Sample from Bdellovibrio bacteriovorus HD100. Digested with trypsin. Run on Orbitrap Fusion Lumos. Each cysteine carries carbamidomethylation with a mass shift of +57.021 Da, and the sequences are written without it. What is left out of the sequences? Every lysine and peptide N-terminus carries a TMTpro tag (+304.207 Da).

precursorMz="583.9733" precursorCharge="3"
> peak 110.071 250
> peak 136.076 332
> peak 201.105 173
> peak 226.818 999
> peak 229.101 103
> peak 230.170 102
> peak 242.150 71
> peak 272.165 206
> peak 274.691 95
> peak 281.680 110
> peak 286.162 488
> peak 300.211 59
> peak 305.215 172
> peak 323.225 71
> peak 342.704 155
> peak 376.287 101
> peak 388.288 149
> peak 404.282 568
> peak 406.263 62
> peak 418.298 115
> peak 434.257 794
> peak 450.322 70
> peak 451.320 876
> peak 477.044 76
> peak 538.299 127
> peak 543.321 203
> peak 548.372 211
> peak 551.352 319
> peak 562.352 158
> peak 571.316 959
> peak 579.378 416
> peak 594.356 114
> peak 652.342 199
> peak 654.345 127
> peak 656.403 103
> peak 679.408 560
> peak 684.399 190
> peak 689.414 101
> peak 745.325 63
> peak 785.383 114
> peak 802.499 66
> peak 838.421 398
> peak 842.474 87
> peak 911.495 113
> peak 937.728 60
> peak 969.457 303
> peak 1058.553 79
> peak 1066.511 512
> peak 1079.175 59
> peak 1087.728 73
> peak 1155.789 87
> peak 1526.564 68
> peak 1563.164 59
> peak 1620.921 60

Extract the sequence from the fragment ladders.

Precursor neutral mass is 1748.898 Da (m/z 583.9733, charge state 3+).

The y series is read from the C-terminus and starts from water plus a proton (19.018):
y? 538.299: +519.281 = a gap that this step does not resolve
y? 652.342: +114.043 = N
y? 838.421: +186.079 = W
y? 969.457: +131.036 = M
y? 1066.511: +97.054 = P
Last y ion to whole peptide (MH+): 683.39 = a gap that this step does not resolve

b ladder, read from the N-terminal end, beginning with a proton (1.007):
b1 434.257: +433.250 = E with the terminal +304.21
b2 571.316: +137.059 = H
b3 684.399: +113.083 = L/I

Together the steps give EHLPMWN[519.281], with each open stretch written as its mass. Mass does not tell L from I, so L stands for either.

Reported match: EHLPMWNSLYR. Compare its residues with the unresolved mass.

519.281 = SLYR (calculated 519.281)
Peptide mass: 1748.899 Da (calculated).

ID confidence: secure
Ions assigned: 538.299 -> y4; 652.342 -> y5 +N; 838.421 -> y6 +W; 969.457 -> y7 +M; 1066.511 -> y8 +P; 434.257 -> b1 +E; 571.316 -> b2 +H; 286.162 -> b2^2; 684.399 -> b3 +L; 342.704 -> b3^2; 406.263 -> a1; 543.321 -> a2; 656.403 -> a3; 201.105 -> int. PM-CO; 229.101 -> int. PM; 110.071 -> imm(H); 136.076 -> imm(Y); 305.215 -> tag ion